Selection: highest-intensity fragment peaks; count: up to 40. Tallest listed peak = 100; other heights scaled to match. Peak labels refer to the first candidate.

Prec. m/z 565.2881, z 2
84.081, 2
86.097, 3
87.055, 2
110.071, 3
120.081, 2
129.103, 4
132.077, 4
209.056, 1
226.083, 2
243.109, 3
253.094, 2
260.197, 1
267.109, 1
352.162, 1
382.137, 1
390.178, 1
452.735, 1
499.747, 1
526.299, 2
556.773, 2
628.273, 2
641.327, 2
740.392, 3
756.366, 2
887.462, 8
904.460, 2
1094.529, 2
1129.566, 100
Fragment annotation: 260.20 (y2), 526.30 (y4), 641.33 (y5), 740.39 (y6), 887.46 (y7), 243.11 (b2), 390.18 (b3), 226.08 (b2-NH3), 87.06 (a1), 556.77 (prec-NH3(2+)), 1129.57 (prec), 352.16 (internal VDH), 382.14 (internal DHE), 84.08 (Imm-K-NH3), 86.10 (Imm-L/I), 110.07 (Imm-H), 120.08 (Imm-F)
Match: NQFVDHEKI 99%
Modifications: none
Formula: C50H76N14O16
Calculated monoisotopic mass: 1128.5564 Da
Precursor mass error: +4.7 ppm
Share of listed intensity explained: 87%
Cleavages seen: 5 of 8
Protein's organism: Homo sapiens
Precursor neutral mass: 1128.562 Da
Order taken from the database: N1-Q2, H6-E7, K8-I9

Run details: The origin of the sample is Homo sapiens. Sample details: run type: fraction series; strain: SK-N-MC expressing HLA-A*02:01; material: cells; health: Ewing sarcoma; treatment: untreated; extract: HLA class I peptides (bb7.2 immunoprecipitation); fraction: 5. The peptides were measured without protease digestion. Mass spectrometer: Orbitrap Fusion.